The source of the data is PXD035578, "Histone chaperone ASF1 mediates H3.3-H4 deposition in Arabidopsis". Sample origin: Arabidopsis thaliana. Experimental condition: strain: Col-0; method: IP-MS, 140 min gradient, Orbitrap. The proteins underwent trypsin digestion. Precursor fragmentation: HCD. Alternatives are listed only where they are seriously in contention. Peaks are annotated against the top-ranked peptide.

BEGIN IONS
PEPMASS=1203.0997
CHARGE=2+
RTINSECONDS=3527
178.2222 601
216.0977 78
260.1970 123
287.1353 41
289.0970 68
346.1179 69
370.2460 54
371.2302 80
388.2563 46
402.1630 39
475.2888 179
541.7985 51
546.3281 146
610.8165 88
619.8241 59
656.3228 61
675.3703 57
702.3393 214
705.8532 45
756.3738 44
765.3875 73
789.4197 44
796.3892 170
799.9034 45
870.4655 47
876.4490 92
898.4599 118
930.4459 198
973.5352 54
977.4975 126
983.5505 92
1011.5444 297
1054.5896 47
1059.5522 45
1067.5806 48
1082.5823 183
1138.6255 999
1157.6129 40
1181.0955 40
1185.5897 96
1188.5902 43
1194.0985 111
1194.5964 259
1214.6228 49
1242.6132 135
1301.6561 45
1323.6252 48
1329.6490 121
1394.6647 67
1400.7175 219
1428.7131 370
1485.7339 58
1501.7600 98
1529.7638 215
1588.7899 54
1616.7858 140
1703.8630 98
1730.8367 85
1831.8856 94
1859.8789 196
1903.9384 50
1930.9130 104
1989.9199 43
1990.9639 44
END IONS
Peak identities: 260.1970 y(2) +LK | 388.2563 y(3) +Q | 475.2888 y(4) +S | 546.3281 y(5) +A | 675.3703 y(6) +E | 789.4197 y(7) +N | 876.4490 y(8) +S | 977.4975 y(9) +T | 1323.6252 y(12) +C[Carbamidomethyl]SV | 1394.6647 y(13) +A | 1703.8630 y(16) +PVI | 289.0970 b(2) +[Carbamidomethyl]-AC[Carbamidomethyl] | 346.1179 b(3) +G | 702.3393 b(6) +VTR | 898.4599 b(8) +PV | 1011.5444 b(9) +I | 1082.5823 b(10) +A | 1242.6132 b(11) +C[Carbamidomethyl] | 1329.6490 b(12) +S | 1428.7131 b(13) +V | 1529.7638 b(14) +T | 765.3875 b(14)^2 | 1616.7858 b(15) +S | 1730.8367 b(16) +N | 1859.8789 b(17) +E | 930.4459 b(17)^2 | 1930.9130 b(18) +A | 370.2460 y(3)-H2O | 371.2302 y(3)-NH3 | 1588.7899 y(15)-H2O | 656.3228 b(12)-H2O^2 | 705.8532 b(13)-H2O^2 | 756.3738 b(14)-H2O^2 | 799.9034 b(15)-H2O^2 | 870.4655 a(8) | 983.5505 a(9) | 1054.5896 a(10) | 1214.6228 a(11) | 1301.6561 a(12) | 1400.7175 a(13) | 1501.7600 a(14) | 1831.8856 a(17) | 1194.0985 p-H2O^2 | 1194.5964 p-NH3^2 | 216.0977 internal-SQ | 287.1353 internal-ASQ | 402.1630 internal-SNEA
Candidate peptides:
1. [Carbamidomethyl]-AC[Carbamidomethyl]GVTRPVIAC[Carbamidomethyl]SVTSNEASQLK	75%
2. none of these	25%
Neutral mass: 2404.185 Da